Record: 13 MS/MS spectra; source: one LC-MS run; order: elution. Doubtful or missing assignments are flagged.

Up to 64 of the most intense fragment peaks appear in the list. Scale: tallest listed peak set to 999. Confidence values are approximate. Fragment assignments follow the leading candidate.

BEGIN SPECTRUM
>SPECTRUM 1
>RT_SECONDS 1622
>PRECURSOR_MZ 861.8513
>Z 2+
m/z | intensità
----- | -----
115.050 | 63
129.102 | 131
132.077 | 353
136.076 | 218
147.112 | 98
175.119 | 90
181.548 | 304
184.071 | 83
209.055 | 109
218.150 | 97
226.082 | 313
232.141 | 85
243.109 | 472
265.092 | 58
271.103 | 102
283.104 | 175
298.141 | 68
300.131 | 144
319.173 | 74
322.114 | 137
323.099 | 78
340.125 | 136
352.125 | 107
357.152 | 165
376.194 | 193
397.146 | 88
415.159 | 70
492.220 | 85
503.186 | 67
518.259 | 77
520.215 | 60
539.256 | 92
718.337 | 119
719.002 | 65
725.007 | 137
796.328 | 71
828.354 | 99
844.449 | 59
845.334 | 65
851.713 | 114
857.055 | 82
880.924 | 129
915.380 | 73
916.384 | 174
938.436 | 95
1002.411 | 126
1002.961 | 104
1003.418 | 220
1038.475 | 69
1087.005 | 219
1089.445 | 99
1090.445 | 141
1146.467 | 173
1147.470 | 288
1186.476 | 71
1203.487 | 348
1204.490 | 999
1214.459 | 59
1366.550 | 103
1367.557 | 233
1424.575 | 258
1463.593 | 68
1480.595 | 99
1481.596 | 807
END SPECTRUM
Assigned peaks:
* 175.12 = y1 +R
* 232.14 = y2 +G
* 319.17 = y3 +S
* 376.19 = y4 +G
* 539.26 = y5 +Y
* 828.35 = y8 +SS[Formyl]S
* 915.38 = y9 +S
* 1002.41 = y10 +S
* 1089.45 = y11 +S
* 1146.47 = y12 +G
* 1203.49 = y13 +G
* 1366.55 = y14 +Y
* 1480.60 = y16 +GG
* 243.11 = b2 +NQ
* 300.13 = b3 +G
* 357.15 = b4 +G
* 520.22 = b5 +Y
* 226.08 = b2-17
* 283.10 = b3-17
* 340.13 = b4-17
* 503.19 = b5-17
* 492.22 = a5
* 136.08 = Y immonium
Putative peptide: NQGGYGGSSSSS[Formyl]SYGSGR
Confidence: very low, 30%
Could also be: NQGGYGGSSSSSS[Formyl]YGSGR - very low, 30%; NQGGYGGSSSS[Formyl]SSYGSGR - very low, 30%; none of these - very low, 10%
Too few site-determining ions to place the modification firmly.

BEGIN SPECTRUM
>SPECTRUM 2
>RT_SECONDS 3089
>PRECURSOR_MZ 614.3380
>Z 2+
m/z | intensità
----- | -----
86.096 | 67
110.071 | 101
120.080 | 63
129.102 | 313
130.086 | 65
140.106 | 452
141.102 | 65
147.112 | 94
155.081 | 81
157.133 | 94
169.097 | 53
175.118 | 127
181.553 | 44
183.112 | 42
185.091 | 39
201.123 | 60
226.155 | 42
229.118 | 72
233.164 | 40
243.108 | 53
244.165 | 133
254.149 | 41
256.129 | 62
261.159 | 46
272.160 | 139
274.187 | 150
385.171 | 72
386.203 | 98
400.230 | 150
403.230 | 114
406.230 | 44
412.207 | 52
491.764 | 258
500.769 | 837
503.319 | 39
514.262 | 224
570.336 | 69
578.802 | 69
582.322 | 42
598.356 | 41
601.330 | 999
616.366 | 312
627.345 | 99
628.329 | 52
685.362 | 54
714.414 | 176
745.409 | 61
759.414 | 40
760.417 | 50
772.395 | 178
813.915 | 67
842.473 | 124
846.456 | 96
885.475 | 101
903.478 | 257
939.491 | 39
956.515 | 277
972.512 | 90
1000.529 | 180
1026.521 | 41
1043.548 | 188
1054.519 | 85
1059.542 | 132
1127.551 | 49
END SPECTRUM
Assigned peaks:
* 175.12 = y1 +R
* 274.19 = y2 +V
* 403.23 = y3 +E
* 601.33 = y5 +PT
* 714.41 = y6 +I
* 842.47 = y7 +Q
* 956.52 = y8 +N
* 1043.55 = y9 +S
* 272.16 = b2 +K[Propionyl]S
* 386.20 = b3 +N
* 514.26 = b4 +Q
* 627.35 = b5 +I
* 939.49 = y8-17
* 1026.52 = y9-17
* 254.15 = b2-18
* 157.13 = a1
* 244.17 = a2
* 86.10 = L/I immonium
Putative peptide: K[Propionyl]SNQIPTEVR
Confidence: medium, 80%
Could also be: [Propionyl]-KSNQIPTEVR - very low, 5%
Too few site-determining ions to place the modification firmly.

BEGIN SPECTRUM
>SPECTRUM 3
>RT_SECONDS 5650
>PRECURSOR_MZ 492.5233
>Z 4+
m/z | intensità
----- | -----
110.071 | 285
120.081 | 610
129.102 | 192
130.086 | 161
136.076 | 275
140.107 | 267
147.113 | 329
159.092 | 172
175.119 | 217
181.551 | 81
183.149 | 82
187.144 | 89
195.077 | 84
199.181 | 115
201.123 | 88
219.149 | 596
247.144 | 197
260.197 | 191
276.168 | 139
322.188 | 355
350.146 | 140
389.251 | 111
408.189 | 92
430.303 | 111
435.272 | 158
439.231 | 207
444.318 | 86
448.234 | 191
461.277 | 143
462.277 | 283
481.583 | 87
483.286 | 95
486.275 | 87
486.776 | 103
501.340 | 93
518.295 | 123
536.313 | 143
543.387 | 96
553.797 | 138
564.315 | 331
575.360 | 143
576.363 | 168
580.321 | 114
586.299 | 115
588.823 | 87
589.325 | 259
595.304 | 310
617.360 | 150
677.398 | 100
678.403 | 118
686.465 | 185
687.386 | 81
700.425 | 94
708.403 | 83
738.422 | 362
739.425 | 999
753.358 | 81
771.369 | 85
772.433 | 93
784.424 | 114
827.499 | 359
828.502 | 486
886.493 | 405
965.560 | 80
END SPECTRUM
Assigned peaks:
* 175.12 = y1 +R
* 389.25 = y3 +TL
* 518.30 = y4 +E
* 617.36 = y5 +V
* 827.50 = y7 +PI
* 588.82 = y10^2 +PDH
* 322.19 = b2 +K[Propionyl]H
* 435.27 = b3 +L
* 564.32 = b4 +E
* 677.40 = b5 +I
* 110.07 = H immonium
Putative peptide: K[Propionyl]HLEINPDHPIVETLR
Confidence: fairly high, 90%
Could also be: none close

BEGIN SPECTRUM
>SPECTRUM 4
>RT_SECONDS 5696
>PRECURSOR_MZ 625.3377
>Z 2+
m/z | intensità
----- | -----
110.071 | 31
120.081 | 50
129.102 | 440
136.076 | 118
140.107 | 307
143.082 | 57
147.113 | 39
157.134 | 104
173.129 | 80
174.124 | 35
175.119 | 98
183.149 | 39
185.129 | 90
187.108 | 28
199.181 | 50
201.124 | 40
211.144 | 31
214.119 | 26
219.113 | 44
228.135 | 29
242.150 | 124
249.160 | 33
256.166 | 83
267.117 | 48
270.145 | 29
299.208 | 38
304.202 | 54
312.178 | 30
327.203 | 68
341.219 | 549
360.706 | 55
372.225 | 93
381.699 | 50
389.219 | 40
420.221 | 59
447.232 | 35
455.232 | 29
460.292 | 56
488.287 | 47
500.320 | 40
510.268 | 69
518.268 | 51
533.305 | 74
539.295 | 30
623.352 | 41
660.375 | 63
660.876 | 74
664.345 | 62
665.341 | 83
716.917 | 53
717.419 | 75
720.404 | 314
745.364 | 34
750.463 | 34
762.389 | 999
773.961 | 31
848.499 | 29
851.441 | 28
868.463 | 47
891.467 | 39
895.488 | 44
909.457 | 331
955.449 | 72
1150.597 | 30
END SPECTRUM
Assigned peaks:
* 175.12 = y1 +R
* 447.23 = y4 +ANS
* 518.27 = y5 +A
* 665.34 = y6 +F
* 762.39 = y7 +P
* 381.70 = y7^2
* 909.46 = y8 +F
* 455.23 = y8^2
* 1150.60 = y10 +GK[Propionyl]
* 341.22 = b3 +VGK[Propionyl]
* 488.29 = b4 +F
* 745.36 = y7-17
* 129.10 = a2
* 460.29 = a4
* 143.08 = internal AA
* 219.11 = internal FA
* 242.15 = internal GK[Propionyl]
* 389.22 = internal GK[Propionyl]F
* 120.08 = F immonium
Putative peptide: VGK[Propionyl]FPFAANSR
Confidence: fairly high, 90%
Could also be: none close

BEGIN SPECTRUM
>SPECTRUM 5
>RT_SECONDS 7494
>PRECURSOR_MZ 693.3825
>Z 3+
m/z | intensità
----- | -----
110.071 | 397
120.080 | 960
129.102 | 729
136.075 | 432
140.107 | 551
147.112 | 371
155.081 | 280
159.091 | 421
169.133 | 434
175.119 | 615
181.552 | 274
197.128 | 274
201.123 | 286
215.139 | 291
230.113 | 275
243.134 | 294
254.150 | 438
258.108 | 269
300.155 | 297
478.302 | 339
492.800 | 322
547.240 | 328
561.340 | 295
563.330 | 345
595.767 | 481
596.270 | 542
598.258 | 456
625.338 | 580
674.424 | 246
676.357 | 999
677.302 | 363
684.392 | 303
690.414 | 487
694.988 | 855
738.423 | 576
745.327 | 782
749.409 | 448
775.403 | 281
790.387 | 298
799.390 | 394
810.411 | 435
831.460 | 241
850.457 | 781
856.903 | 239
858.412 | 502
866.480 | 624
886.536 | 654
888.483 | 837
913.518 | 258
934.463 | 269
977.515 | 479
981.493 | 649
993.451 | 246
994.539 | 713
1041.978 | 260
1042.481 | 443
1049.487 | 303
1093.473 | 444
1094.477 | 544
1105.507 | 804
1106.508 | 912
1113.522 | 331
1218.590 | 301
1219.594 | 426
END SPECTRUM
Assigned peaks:
* 147.11 = y1 +K
* 478.30 = y3 +K[Propionyl]F
* 625.34 = y4 +M[Oxidation]
* 738.42 = y5 +I
* 866.48 = y6 +Q
* 994.54 = y7 +Q
* 684.39 = b6
* 831.46 = b7 +F
* 888.48 = b8 +G
* 129.10 = y1-18
* 561.34 = y4-64
* 674.42 = y5-64
* 977.52 = y7-17
* 254.15 = internal GPV
* 120.08 = F immonium
Putative peptide: IAKEEIFGPVQQIM[Oxidation]K[Propionyl]FK
Confidence: fairly high, 90%
Could also be: none close

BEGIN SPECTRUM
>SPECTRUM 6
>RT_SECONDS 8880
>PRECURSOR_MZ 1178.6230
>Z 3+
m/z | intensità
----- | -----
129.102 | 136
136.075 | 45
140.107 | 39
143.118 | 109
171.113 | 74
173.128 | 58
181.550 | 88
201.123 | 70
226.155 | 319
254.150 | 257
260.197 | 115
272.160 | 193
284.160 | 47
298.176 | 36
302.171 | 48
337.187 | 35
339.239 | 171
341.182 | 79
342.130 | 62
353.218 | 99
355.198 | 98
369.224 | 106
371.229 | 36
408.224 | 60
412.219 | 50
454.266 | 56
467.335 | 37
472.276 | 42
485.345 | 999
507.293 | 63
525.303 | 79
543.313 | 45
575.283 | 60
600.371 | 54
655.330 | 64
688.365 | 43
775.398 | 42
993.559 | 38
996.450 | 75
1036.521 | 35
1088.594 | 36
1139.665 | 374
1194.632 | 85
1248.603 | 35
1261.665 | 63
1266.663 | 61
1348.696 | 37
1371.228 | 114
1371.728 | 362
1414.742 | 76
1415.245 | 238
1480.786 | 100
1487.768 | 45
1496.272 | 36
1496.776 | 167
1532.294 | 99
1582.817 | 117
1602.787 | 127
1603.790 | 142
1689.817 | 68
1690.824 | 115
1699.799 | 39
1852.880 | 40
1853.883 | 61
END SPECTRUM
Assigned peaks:
* 260.20 = y2 +IK
* 485.35 = y4 +PK
* 600.37 = y5 +D
* 1139.67 = y10
* 1480.79 = y13 +PED
* 1371.23 = y24^2
* 1414.74 = y25^2 +S
* 1496.27 = y26^2 +Y
* 171.11 = b2 +GI
* 272.16 = b3 +T
* 371.23 = b4 +V
* 472.28 = b5 +T
* 543.31 = b6 +A
* 129.10 = y1-18
* 467.34 = y4-18
* 1487.77 = y26-17^2
* 254.15 = b3-18
* 353.22 = b4-18
* 454.27 = b5-18
* 525.30 = b6-18
* 688.37 = b7-18
* 775.40 = b8-18
* 143.12 = a2
* 173.13 = internal TV-28
* 201.12 = internal TV
* 226.16 = internal PK
* 284.16 = internal TVT-18
* 298.18 = internal SPL
* 302.17 = internal TVT
* 339.24 = internal PKI
* 341.18 = internal DPK
* 342.13 = internal PED
* 355.20 = internal SPLG
* 655.33 = internal PSLLED
* 136.08 = Y immonium
* 1371.73 = y24^2+i
* 1415.25 = y25^2+i
Putative peptide: GITVTAYSPLGSPDRPWAK[Propionyl]PEDPSLLEDPKIK
Confidence: very low, 30%
Could also be: none of these - medium, 70%

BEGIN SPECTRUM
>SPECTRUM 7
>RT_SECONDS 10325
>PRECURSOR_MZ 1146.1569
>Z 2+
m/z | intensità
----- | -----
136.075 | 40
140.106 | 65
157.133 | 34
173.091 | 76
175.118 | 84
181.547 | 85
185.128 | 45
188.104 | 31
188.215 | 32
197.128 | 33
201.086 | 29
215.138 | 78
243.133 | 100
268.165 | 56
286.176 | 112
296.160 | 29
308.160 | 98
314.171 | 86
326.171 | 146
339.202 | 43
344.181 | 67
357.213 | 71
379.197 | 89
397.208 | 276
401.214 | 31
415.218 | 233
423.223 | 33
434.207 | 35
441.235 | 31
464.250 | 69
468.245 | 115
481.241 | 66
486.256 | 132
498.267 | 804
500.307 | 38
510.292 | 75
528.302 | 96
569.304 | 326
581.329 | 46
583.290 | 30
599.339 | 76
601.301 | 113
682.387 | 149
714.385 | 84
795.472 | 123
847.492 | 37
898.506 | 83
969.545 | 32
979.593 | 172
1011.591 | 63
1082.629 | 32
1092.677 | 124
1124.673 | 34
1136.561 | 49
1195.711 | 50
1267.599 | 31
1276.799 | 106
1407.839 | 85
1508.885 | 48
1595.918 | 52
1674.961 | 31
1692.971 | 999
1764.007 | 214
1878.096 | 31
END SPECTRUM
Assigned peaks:
* 175.12 = y1 +R
* 401.21 = y3 +PE
* 498.27 = y4 +P
* 569.30 = y5 +A
* 682.39 = y6 +I
* 795.47 = y7 +I
* 979.59 = y8 +K[Propionyl]
* 1092.68 = y9 +I
* 1276.80 = y10 +K[Propionyl]
* 1407.84 = y11 +M
* 1508.89 = y12 +T
* 1595.92 = y13 +S
* 1692.97 = y14 +P
* 1764.01 = y15 +A
* 243.13 = b2 +EI
* 344.18 = b3 +T
* 415.22 = b4 +A
* 528.30 = b5 +L
* 599.34 = b6 +A
* 481.24 = y4-17
* 1674.96 = y14-18
* 326.17 = b3-18
* 397.21 = b4-18
* 510.29 = b5-18
* 581.33 = b6-18
* 215.14 = a2
* 500.31 = a5
* 157.13 = internal AL-28
* 173.09 = internal TA
* 185.13 = internal AL
* 268.17 = internal ITA-18
* 286.18 = internal ITA
* 357.21 = internal TALA
* 601.30 = internal PSTMK[Propionyl]
* 714.39 = internal PSTMK[Propionyl]I
Putative peptide: EITALAPSTMK[Propionyl]IK[Propionyl]IIAPPER
Confidence: fairly high, 90%
Could also be: none close

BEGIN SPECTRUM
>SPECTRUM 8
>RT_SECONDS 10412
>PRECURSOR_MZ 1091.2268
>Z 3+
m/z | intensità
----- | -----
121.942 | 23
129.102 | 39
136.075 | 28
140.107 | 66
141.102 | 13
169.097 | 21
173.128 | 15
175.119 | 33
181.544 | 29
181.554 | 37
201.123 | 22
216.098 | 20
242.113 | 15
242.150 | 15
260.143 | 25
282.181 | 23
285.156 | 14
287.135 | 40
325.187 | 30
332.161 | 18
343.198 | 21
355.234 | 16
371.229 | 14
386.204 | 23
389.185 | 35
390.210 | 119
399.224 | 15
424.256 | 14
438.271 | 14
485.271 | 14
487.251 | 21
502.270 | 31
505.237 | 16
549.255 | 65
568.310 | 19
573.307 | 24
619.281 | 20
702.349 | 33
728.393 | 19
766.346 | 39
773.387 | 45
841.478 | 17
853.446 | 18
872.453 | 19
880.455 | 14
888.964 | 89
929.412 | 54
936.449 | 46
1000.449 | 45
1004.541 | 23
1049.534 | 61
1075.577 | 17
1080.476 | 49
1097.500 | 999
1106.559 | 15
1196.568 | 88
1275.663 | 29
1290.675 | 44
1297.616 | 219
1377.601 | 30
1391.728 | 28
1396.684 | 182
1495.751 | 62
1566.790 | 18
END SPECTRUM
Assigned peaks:
* 175.12 = y1 +R
* 390.21 = y3 +SQ
* 505.24 = y4 +D
* 619.28 = y5 +N
* 766.35 = y6 +F
* 929.41 = y7 +Y
* 1000.45 = y8 +A
* 1097.50 = y9 +P
* 549.26 = y9^2
* 1196.57 = y10 +V
* 1297.62 = y11 +T
* 1396.68 = y12 +V
* 1495.75 = y13 +V
* 1566.79 = y14 +A
* 260.14 = b2 +MK
* 389.19 = b3 +E
* 502.27 = b4 +I
* 573.31 = b5 +A
* 702.35 = b6 +E
* 773.39 = b7 +A
* 936.45 = b8 +Y
* 1049.53 = b9 +L
* 1106.56 = b10 +G
* 1290.68 = b11 +K[Propionyl]
* 1391.73 = b12 +T
* 853.45 = b15^2 +VTN
* 888.96 = b16^2 +A
* 1080.48 = y9-17
* 880.46 = b16-17^2
* 141.10 = internal PA-28
* 169.10 = internal PA
* 173.13 = internal TV-28
* 201.12 = internal TV
* 216.10 = internal TN
* 242.15 = internal GK[Propionyl]
* 285.16 = internal NAV
* 287.14 = internal TNA
* 325.19 = internal GK[Propionyl]T-18
* 332.16 = internal PAY
* 343.20 = internal GK[Propionyl]T
* 355.23 = internal LGK[Propionyl]
* 371.23 = internal KEI
* 386.20 = internal VTNA
* 136.08 = Y immonium
Putative peptide: MKEIAEAYLGK[Propionyl]TVTNAVVTVPAYFNDSQR
Confidence: fairly high, 90%
Could also be: none close

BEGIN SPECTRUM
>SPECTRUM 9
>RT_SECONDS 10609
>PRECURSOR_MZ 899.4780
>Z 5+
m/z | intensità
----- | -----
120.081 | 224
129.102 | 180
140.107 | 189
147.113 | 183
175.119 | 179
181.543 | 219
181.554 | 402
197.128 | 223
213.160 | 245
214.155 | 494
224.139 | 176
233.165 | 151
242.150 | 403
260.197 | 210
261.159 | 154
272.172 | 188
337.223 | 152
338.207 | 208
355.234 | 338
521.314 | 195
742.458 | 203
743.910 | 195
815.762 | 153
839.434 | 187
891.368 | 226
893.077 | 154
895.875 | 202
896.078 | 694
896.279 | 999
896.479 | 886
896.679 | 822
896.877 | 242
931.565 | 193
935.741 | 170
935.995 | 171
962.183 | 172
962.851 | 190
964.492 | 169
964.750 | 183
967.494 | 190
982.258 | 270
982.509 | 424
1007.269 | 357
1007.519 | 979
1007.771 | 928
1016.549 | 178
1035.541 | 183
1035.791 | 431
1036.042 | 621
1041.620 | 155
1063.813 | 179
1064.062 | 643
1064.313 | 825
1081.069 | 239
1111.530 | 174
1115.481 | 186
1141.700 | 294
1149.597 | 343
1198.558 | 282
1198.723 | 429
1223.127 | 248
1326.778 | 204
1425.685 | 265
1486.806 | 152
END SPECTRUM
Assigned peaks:
* 147.11 = y1 +K
* 260.20 = y2 +I
* 1041.62 = y9
* 521.31 = y9^2
* 1016.55 = y17^2
* 1081.07 = y18^2 +E
* 1149.60 = y19^2 +H
* 1223.13 = y20^2 +F
* 815.76 = y20^3
* 962.18 = y25^3
* 242.15 = b2 +QL
* 355.23 = b3 +L
* 129.10 = y1-18
* 224.14 = b2-18
* 337.22 = b3-18
* 338.21 = b3-17
* 214.16 = a2
* 895.88 = precursor-18^5
* 896.08 = precursor-17^5
* 120.08 = F immonium
* 896.28 = precursor-17^5+i
* 896.48 = precursor-17^5+2i
* 896.68 = precursor-17^5+3i
Putative peptide: QLLLTADDRVNPC[Carbamidomethyl]IGGVILFHETLYQK[Propionyl]ADDGRPFPQVIK
Confidence: very low, 25%
Could also be: none of these - medium, 75%

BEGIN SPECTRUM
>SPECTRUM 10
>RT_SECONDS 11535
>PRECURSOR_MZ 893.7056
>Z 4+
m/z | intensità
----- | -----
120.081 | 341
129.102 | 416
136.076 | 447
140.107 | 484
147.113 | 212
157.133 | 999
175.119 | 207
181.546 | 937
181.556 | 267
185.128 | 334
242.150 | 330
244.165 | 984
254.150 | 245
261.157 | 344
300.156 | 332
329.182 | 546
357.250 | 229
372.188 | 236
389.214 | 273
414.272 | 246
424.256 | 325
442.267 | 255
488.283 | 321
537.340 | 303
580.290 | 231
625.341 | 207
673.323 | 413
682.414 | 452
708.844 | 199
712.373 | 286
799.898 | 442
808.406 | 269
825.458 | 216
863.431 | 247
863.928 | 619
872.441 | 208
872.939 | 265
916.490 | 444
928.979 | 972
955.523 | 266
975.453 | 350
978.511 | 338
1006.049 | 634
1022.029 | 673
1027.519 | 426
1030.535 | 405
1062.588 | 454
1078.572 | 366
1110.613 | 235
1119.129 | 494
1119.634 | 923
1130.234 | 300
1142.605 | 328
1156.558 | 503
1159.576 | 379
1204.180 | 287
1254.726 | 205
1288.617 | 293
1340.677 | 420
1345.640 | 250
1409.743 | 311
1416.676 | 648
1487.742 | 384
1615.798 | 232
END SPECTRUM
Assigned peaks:
* 147.11 = y1 +K
* 261.16 = y2 +N
* 389.21 = y3 +Q
* 488.28 = y4 +V
* 625.34 = y5 +H
* 712.37 = y6 +S
* 825.46 = y7 +L
* 1027.52 = y9 +SD
* 1156.56 = y10 +E
* 1340.68 = y11 +K[Propionyl]
* 1487.74 = y12 +F
* 1615.80 = y13 +Q
* 808.41 = y13^2
* 872.44 = y14^2 +Q
* 928.98 = y15^2 +L
* 978.51 = y16^2 +V
* 1022.03 = y17^2 +S
* 1078.57 = y18^2 +L
* 1142.61 = y20^2 +GA
* 185.13 = b2 +AI
* 300.16 = b3 +D
* 916.49 = b8
* 1030.54 = b9 +N
* 1159.58 = b10 +E
* 580.29 = b10^2
* 1288.62 = b11 +E
* 1345.64 = b12 +G
* 673.32 = b12^2
* 1416.68 = b13 +A
* 708.84 = b13^2
* 129.10 = y1-18
* 372.19 = y3-17
* 863.43 = y14-18^2
* 863.93 = y14-17^2
* 799.90 = b15-18^2
* 157.13 = a2
* 242.15 = internal LQ
* 329.18 = internal GALS
* 120.08 = F immonium
* 872.94 = y14^2+i
Putative peptide: AIDALREFNEEGALSVLQQFK[Propionyl]ESDLSHVQNK
Confidence: fairly high, 90%
Could also be: none close

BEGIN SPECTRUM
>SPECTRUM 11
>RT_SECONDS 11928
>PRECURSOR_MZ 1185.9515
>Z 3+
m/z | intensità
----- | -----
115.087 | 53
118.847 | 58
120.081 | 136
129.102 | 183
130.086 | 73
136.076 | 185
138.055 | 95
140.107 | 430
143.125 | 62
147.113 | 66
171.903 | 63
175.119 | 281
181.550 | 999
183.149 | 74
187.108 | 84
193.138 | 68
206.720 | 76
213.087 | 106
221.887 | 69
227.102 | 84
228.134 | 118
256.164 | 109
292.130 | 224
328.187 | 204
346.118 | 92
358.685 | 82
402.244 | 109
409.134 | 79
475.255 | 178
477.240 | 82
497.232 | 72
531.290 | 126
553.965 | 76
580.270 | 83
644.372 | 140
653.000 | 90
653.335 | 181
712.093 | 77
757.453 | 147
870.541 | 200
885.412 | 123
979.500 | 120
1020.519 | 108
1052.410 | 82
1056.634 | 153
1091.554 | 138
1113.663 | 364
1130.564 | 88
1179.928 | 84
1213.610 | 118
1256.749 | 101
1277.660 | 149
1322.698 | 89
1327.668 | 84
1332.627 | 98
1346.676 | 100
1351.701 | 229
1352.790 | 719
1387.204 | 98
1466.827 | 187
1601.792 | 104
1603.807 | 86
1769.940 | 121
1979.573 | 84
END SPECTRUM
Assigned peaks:
* 175.12 = y1 +R
* 402.24 = y3 +NL
* 531.29 = y4 +E
* 644.37 = y5 +L
* 757.45 = y6 +L
* 870.54 = y7 +I
* 1056.63 = y9 +SV
* 1113.66 = y10 +G
* 1352.79 = y13 +PAA
* 1466.83 = y14 +N
* 328.19 = b3 +DVL
* 475.26 = b4 +F
* 1601.79 = b14
* 1130.56 = b10-17
* 187.11 = a2
* 346.12 = internal C[Carbamidomethyl]AN
* 120.08 = F immonium
Putative peptide: DVLFLKDC[Carbamidomethyl]VGPEVEK[Propionyl]AC[Carbamidomethyl]ANPAAGSVILLENLR via the M+2 peak
Confidence: very low, 35%
Could also be: none of these - medium, 65%

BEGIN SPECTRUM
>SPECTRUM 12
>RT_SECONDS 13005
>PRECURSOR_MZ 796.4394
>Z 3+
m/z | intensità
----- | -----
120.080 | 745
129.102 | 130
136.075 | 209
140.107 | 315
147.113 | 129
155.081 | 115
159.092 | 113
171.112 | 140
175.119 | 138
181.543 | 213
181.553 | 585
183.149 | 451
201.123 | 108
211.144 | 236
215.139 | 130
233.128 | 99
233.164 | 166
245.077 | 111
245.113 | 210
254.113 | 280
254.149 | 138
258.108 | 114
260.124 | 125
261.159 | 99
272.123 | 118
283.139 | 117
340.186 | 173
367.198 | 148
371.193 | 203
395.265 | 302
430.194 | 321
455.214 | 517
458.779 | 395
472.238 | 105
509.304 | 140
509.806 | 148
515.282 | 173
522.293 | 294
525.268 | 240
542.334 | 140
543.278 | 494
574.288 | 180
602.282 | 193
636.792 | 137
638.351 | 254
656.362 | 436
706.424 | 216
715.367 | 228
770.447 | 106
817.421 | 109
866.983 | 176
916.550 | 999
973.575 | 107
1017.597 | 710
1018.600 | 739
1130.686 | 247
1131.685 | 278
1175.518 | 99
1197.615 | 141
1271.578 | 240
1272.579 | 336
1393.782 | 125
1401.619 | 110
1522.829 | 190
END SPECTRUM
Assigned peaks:
* 147.11 = y1 +K
* 522.29 = y4 +FLD
* 916.55 = y7 +PLK[Propionyl]
* 458.78 = y7^2
* 1017.60 = y8 +T
* 509.30 = y8^2
* 1130.69 = y9 +I
* 430.19 = b4
* 543.28 = b5 +L
* 656.36 = b6 +I
* 129.10 = y1-18
* 245.11 = y2-17
* 155.08 = b2-18
* 283.14 = b3-18
* 525.27 = b5-18
* 638.35 = b6-18
* 515.28 = a5
* 340.19 = internal PIE
* 371.19 = internal QEL
* 395.27 = internal PLK[Propionyl]
* 455.21 = internal PIED
* 472.24 = internal TQEL
* 542.33 = internal PLK[Propionyl]F
* 602.28 = internal PIEDF
* 715.37 = internal PIEDFI
* 770.45 = internal PLK[Propionyl]FLD
* 120.08 = F immonium
* 509.81 = y8^2+i
* 1018.60 = y8+i
* 1131.69 = y9+i
Putative peptide: ATQELIPIEDFITPLK[Propionyl]FLDK
Confidence: low, 40%
Could also be: none of these - low, 60%

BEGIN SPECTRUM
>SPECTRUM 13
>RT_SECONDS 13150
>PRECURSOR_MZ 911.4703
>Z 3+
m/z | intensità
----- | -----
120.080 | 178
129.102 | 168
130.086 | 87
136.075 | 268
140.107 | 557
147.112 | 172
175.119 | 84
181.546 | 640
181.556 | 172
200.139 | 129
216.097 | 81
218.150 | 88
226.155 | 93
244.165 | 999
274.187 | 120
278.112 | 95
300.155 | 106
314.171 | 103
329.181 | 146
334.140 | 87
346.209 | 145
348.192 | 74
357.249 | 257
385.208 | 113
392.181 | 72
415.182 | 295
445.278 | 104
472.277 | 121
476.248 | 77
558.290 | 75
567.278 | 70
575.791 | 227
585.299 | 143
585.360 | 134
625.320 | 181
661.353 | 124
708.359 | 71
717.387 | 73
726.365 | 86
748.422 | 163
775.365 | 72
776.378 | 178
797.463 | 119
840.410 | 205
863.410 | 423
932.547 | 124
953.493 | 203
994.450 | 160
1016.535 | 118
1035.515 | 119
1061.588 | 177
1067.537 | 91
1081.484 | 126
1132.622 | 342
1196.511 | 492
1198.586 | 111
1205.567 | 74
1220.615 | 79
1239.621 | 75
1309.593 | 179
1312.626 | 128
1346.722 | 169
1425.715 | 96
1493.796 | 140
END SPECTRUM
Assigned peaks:
* 147.11 = y1 +K
* 244.17 = y2 +P
* 357.25 = y3 +I
* 472.28 = y4 +D
* 585.36 = y5 +L
* 748.42 = y6 +Y
* 932.55 = y7 +K[Propionyl]
* 1061.59 = y8 +E
* 1132.62 = y9 +A
* 1346.72 = y11 +DV
* 1493.80 = y12 +F
* 300.16 = b2 +K[Propionyl]D
* 415.18 = b3 +D
* 625.32 = b5 +PL
* 726.37 = b6 +T
* 840.41 = b7 +N
* 953.49 = b8 +L
* 1067.54 = b9 +N
* 1239.62 = b11 +TA
* 129.10 = y1-18
* 130.09 = y1-17
* 226.16 = y2-18
* 708.36 = b6-18
* 575.79 = b10-18^2
* 216.10 = internal TN
* 314.17 = internal EK[Propionyl]
* 329.18 = internal LTN
* 334.14 = internal AFD
* 348.19 = internal K[Propionyl]Y
* 385.21 = internal AEK[Propionyl]
* 392.18 = internal YLD
* 120.08 = F immonium
* 136.08 = Y immonium
Putative peptide: K[Propionyl]DDPLTNLNTAFDVAEK[Propionyl]YLDIPK
Confidence: medium, 80%
Could also be: [Propionyl]-KDDPLTNLNTAFDVAEK[Propionyl]YLDIPK - very low, 10%
Too few site-determining ions to place the modification firmly.

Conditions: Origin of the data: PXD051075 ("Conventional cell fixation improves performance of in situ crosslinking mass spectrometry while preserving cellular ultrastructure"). Species in the dataset: Escherichia coli and Homo sapiens. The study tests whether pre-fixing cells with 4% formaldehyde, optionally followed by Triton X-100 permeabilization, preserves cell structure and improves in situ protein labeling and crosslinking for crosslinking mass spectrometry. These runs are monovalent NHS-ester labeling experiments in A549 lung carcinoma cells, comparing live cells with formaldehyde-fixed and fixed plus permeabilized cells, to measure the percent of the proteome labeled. Live, formaldehyde-fixed or fixed+permeabilized A549 cells labeled with 1 mM NHS ester for 30 min, Tris-quenched, formaldehyde reversed by boiling, SP3 cleanup, trypsin digest, C18 ZipTip; nanoLC C18 50 cm, Orbitrap Eclipse DDA stepped HCD. Recorded for this sample: strain: A549; material: cells; treatment: no fixation; dose: 1 mM labeling reagent; time: 30 min labeling; medium: Ham's F-12K with 10% FBS. Enzyme used for proteolysis: trypsin. The mass spectrometer used was Orbitrap Eclipse, with HCD as the fragmentation method.